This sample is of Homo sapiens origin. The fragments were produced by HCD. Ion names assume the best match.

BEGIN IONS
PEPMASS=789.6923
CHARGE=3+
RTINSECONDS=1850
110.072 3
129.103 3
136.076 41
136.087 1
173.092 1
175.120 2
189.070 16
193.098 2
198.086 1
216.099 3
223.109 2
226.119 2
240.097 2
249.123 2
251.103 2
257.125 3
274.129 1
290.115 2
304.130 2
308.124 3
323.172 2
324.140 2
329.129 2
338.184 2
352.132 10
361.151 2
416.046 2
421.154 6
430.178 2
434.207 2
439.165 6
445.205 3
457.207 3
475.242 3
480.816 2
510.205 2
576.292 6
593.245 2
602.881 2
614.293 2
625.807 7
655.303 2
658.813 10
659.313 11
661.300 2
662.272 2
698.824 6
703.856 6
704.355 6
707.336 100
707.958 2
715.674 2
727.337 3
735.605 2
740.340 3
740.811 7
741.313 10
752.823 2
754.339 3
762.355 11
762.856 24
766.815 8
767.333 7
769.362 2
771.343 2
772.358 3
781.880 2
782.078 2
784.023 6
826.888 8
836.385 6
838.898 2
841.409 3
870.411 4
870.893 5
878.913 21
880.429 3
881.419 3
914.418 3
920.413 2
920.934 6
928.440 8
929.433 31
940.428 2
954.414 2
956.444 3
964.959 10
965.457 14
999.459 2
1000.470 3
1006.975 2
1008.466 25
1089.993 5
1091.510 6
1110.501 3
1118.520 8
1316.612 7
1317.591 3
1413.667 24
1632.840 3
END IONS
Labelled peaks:
338.184	y2 +RY
475.242	y3 +H
576.292	y4 +T
704.355	y5 +Q
841.409	y6 +H
928.440	y7 +S
1091.510	y8 +Y
1316.612	y10 +PQ
658.813	y10++
1413.667	y11 +P
707.336	y11++
878.913	y14++ +SQQ
929.433	y15++ +T
964.959	y16++ +A
1008.466	y17++ +S
1089.993	y18++ +Y
1118.520	y19++ +G
189.070	b2 +MG
352.132	b3 +Y
439.165	b4 +S
510.205	b5 +A
954.414	b9
698.824	y11-NH3++
762.355	y12-H2O++
762.856	y12-NH3++
826.888	y13-NH3++
870.411	y14-NH3++
920.934	y15-NH3++
956.444	y16-NH3++
999.459	y17-H2O++
421.154	b4-H2O
593.245	b6-H2O
324.140	a3
784.023	precursor-NH3+++
173.092	int AT
198.086	int SQ-H2O
216.099	int SQ
223.109	int YS-CO
226.119	int QP
251.103	int YS
257.125	int QQ
290.115	int GYS-H2O
308.124	int GYS
323.172	int QPP
445.205	int TSQQ
110.072	imm. H
136.076	imm. Y
659.313	y10++ iso1
965.457	y16++ iso1
Match: MGYSATSQQPPQYSHQTHRY [very strong]
Modified residues: none
Formula: C102H147N31O33S
Monoisotopic mass: 2366.0498 Da
Matched intensity: 76%
Backbone bonds with an ion: 15 of 19
Protein: Cyclin-dependent kinase 8 (CDK8, P49336)
Protein positions: 445-464
Protein's organism: Homo sapiens
Measured neutral mass: 2366.055 Da